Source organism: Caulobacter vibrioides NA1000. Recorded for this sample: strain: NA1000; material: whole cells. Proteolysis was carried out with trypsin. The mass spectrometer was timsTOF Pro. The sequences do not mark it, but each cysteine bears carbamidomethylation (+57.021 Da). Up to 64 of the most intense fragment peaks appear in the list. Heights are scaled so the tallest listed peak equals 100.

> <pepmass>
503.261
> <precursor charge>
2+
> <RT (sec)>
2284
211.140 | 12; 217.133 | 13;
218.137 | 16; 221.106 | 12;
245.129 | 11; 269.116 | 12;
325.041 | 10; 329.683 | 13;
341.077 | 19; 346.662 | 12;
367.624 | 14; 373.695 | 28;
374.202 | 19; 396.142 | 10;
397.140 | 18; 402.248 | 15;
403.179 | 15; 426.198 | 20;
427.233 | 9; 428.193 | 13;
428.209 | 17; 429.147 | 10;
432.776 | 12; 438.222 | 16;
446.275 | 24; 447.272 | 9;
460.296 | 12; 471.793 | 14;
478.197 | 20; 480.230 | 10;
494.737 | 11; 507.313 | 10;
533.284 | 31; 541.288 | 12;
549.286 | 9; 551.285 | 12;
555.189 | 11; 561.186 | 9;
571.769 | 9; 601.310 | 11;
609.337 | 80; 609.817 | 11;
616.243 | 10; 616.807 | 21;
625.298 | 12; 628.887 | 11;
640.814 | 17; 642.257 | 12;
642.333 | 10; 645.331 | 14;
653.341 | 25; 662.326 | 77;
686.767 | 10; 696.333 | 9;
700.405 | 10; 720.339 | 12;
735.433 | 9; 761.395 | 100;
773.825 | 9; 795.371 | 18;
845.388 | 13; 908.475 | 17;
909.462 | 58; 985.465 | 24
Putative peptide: PFVEMQVR
How sure: 99%
Elemental formula: C45H72N12O12S; Calculated mass: 1004.5113 Da; Intensity explained: 23%; Backbone bonds with an ion: 5 of 7; Protein match: FtsZ-localized protein A (fzlA, A0A0H3CDY2); Protein positions: 29-36; Cleavage: one end was not made by the enzyme; Stretches of unproven order: Q6-R8
Fragment assignments:
- 217.133: a2
- 245.129: b2
- 402.248: y3
- 533.284: y4
- 662.326: y5
- 761.395: y6
- 908.475: y7